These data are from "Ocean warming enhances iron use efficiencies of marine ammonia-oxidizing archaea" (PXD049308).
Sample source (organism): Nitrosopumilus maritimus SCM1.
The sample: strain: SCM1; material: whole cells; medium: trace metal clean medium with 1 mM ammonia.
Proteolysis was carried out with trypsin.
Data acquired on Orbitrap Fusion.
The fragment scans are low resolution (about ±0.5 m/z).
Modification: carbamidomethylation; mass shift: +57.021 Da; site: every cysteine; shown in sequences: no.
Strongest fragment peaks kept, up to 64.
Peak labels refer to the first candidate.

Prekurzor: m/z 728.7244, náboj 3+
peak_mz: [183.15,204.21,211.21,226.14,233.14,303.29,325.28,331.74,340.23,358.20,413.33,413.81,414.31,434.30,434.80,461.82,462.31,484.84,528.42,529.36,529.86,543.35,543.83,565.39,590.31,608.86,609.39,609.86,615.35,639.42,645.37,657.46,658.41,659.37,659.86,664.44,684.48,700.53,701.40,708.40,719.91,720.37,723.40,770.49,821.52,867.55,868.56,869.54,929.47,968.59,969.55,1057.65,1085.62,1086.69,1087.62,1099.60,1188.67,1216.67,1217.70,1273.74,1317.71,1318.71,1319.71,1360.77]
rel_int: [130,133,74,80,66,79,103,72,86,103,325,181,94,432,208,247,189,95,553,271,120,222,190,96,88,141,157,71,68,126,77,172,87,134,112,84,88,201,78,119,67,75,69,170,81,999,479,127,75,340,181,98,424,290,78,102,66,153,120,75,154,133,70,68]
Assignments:
ion	m/z
y2 +GK	204.21
y3 +V	303.29
y5 +PQ	528.42
y6 +E	657.46
y7 +I	770.49
y8 +P	867.55
y8^2	434.30
y9 +T	968.59
y9^2	484.84
y10 +M	1099.60
b5	615.35
b8^2 +LPP	461.82
b9 +Y	1085.62
b9^2	543.35
b10 +M	1216.67
b10^2	608.86
b11 +T	1317.71
b11^2	659.37
y6-H2O	639.42
y13-H2O^2	719.91
a2	233.14
a10	1188.67
y4-H2O or b7^2	413.33
y6 isotope	658.41
y8 isotope	868.56
y9 isotope	969.55
b9 isotope	1086.69
b10 isotope	1217.70
b11 isotope	1318.71
Top hit: YPRPTLPPYMTPIEPQVGK
Confidence: 0.99
Calculated mass: 2183.1449 Da; Cleavages seen: 10 of 18; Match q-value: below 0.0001; Residues whose order the peaks leave open: Y1-T5, L6-P8, P15-Q16, G18-K19